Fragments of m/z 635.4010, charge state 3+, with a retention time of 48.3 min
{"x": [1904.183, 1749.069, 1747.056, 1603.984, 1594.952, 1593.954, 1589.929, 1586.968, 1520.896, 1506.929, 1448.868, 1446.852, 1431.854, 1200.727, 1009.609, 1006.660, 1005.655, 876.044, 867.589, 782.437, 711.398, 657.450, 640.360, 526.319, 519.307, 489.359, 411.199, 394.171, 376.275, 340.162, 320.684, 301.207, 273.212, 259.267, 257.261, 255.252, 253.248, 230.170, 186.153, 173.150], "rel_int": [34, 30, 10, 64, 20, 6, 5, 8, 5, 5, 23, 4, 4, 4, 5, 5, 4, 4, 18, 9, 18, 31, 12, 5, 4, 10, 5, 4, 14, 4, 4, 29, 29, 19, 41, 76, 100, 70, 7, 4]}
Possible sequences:
1. (tmt)-APGANAAVRPLPALK(tmt) - 99%
Formula: C81[13C]8H152N22[15N]2O21 | Share of listed intensity explained: 50% | Bond coverage: 10 of 14 | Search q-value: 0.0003 | Measured neutral mass: 1903.181 Da | Residues whose order the peaks leave open: G3-A4, V8-R9, P10-L11, P12-A13
Ions assigned: 230.170 = whole tag, 273.212 = a1, 301.207 = b1, 340.162 = int. PGAN, 376.275 = y1, 411.199 = int. PGANA, 489.359 = y2, 519.307 = b9^2, 526.319 = b4, 640.360 = b5, 657.450 = y4, 711.398 = b6, 782.437 = b7, 867.589 = y6, 1006.660 = y7-NH3, 1506.929 = y13, 1586.968 = y14-NH3, 1603.984 = y14, 1904.183 = precursor

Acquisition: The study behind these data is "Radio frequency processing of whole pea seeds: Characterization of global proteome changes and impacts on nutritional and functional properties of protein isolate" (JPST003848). Species sampled: Lathyrus oleraceus subsp. oleraceus. Conditions of this sample: material: seed protein isolate. For digestion, trypsin was used. Source instrument: Q Exactive.